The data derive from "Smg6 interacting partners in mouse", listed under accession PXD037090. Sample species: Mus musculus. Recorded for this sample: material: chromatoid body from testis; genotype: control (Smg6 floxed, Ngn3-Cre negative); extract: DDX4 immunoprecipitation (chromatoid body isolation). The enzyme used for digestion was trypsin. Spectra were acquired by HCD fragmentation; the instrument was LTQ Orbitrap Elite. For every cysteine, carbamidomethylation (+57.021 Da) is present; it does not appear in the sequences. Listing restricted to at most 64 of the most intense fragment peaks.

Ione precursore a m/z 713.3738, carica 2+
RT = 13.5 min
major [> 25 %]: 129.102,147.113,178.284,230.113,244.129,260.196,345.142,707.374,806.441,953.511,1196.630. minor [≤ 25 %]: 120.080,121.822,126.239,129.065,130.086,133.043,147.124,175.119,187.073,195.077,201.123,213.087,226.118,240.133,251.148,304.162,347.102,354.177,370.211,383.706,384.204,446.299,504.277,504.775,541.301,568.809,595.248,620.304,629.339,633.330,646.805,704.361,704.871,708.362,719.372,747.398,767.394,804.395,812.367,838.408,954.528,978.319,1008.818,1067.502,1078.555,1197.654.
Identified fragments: 129.102 is y1-H2O; 953.511 is y8; 230.113 is b2; 806.441 is y7; 707.374 is y6; 147.113 is y1; 1196.630 is y10; 260.196 is y2; 244.129 is int(DK); 345.142 is b3; 719.372 is b6; 620.304 is b5; 120.080 is imm F; 201.123 is int(VT); 130.086 is y1-NH3; 446.299 is y4; 704.361 is parent-H2O 2+; 133.043 is imm C(cam); 213.087 is b2-NH3; 541.301 is y9 2+
Candidate: TQDKFVTCSVIK
Probability: 99%
Modifications: only the fixed ones; Bonds covered: 8 of 11; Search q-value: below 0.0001; From protein: RING finger protein 17 (Rnf17, Q99MV7); Protein's organism: Mus musculus; Order not shown by the fragments: T1-Q2, T7-C8, S9-V10